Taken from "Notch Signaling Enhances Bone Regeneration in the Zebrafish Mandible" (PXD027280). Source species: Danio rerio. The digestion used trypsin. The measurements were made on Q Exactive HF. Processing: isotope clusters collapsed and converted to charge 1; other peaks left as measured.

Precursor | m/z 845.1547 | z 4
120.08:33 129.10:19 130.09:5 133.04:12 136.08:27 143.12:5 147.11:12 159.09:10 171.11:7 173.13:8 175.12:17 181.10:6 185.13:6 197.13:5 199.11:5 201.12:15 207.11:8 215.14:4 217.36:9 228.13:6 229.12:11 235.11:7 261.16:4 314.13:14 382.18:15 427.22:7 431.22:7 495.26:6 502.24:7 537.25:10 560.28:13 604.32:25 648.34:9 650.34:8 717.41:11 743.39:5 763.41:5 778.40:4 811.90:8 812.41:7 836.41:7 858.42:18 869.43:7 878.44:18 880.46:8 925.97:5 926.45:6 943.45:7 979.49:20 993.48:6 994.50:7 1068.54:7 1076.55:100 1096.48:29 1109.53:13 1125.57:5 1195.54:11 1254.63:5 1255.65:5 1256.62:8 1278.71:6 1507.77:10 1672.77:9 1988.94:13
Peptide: no reliable match